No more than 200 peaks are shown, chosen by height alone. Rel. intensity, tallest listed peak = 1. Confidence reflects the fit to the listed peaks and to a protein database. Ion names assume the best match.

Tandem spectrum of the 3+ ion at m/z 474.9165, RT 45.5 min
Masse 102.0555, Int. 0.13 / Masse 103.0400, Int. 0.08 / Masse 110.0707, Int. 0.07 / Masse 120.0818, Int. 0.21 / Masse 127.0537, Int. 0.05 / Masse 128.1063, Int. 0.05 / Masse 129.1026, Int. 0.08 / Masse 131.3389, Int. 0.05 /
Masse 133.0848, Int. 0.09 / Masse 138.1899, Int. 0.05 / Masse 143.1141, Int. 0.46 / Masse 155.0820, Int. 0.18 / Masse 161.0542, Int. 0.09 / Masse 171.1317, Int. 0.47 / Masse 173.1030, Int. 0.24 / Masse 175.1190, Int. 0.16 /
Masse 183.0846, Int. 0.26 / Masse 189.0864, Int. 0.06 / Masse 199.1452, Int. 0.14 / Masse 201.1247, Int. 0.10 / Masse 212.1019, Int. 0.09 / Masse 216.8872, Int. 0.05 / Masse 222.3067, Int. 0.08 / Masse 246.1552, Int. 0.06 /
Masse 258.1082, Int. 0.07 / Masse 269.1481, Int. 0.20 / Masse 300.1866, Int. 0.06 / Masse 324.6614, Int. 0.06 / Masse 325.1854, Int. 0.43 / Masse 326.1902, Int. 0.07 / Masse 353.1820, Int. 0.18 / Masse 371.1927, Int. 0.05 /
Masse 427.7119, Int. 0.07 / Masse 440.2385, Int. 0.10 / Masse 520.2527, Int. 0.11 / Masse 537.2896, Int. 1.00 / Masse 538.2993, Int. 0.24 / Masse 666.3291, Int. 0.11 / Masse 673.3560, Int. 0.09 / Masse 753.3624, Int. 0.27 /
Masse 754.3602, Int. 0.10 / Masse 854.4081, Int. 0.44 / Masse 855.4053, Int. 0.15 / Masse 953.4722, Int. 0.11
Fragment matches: 175.1190 = y1 +R, 246.1552 = y2 +A, 440.2385 = y4 +GH, 537.2896 = y5 +P, 269.1481 = y5++, 666.3291 = y6 +E, 753.3624 = y7 +S, 854.4081 = y8 +T, 427.7119 = y8++, 953.4722 = y9 +V, 258.1082 = b3 +EAG, 371.1927 = b4 +I, 324.6614 = y6-H2O++, 353.1820 = b4-H2O, 102.0555 = a1, 155.0820 = int PG, 189.0864 = int TS, 199.1452 = int VV, 201.1247 = int VT, 110.0707 = imm. H, 754.3602 = y7 M+1, 855.4053 = y8 M+1
Ranked matches:
1. EAGIVVTSEPGHAR (near certain, 99%)
Calculated mass: 1421.7263 Da
Bond coverage: 10 of 13
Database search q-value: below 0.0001
Protein match: Aspartokinase (SPD_0377, A0A0H2ZN74)
Species: Streptococcus pneumoniae
Neutral mass: 1421.728 Da

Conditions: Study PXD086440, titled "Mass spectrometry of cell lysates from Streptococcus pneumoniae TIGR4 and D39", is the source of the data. Species listed for the study: Streptococcus pneumoniae TIGR4 and Streptococcus pneumoniae D39. Recorded for this sample: strain: D39; genotype: wild type; material: cell lysate; extract: size-exclusion fractions 4-5, >10 kDa, SDS-PAGE band. Proteolytic enzyme: trypsin. Acquired on Q Exactive HF.